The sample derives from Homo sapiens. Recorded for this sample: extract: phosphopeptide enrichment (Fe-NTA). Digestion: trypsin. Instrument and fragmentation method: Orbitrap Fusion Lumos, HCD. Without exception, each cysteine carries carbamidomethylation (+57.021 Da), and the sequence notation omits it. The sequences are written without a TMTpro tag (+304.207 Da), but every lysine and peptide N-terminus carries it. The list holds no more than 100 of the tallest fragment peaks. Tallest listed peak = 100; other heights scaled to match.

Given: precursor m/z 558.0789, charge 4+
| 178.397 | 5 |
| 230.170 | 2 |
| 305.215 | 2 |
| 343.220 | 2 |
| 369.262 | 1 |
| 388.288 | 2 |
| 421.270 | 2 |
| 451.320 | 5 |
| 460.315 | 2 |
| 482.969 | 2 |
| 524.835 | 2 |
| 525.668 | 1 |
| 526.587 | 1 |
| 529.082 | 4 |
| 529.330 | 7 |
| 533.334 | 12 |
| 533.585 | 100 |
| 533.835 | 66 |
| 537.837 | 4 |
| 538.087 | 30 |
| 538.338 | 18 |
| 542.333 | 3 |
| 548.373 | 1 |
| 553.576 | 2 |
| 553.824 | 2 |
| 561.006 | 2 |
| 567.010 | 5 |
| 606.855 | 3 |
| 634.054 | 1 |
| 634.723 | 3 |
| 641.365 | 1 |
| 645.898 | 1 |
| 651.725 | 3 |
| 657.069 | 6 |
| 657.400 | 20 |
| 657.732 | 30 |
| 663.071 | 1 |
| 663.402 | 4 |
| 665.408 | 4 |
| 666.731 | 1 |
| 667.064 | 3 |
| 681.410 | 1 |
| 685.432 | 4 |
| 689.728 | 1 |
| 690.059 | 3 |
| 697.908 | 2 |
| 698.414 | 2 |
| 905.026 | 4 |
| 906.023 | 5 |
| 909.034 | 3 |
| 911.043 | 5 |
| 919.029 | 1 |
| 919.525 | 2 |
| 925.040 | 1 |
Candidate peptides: {"KLS[Phospho]ELERPHK": "high, 99%"}
Modified residues: phosphorylation on S3
Chemical formula: C78[13C]21H169N20[15N]6O28P
Theoretical neutral mass: 2228.2864 Da
Bonds covered: 6 of 9
Protein match: Elongin-A (ELOA, Q14241)
Location: 135-144
Taxon: Homo sapiens
Residues the ladder does not order: L2-S3, L5-E6, P8-H9
Interpreted peaks: 533.59 -> precursor-H3PO4++++, 533.84 -> precursor-H3PO4++++ iso1, 451.32 -> y1, 685.43 -> y3, 542.33 -> y6++, 606.86 -> y7++, 698.41 -> y9-H3PO4++ iso1, 553.58 -> precursor-H2O++++, 460.32 -> b3-H3PO4++, 697.91 -> y9-H3PO4++, 524.84 -> b4-H3PO4++, 343.22 -> y3++, 553.82 -> precursor-NH3++++, 305.22 -> intact tag, 421.27 -> y4++, 369.26 -> b1++, 641.37 -> y8-H3PO4++, 645.90 -> b6-H3PO4++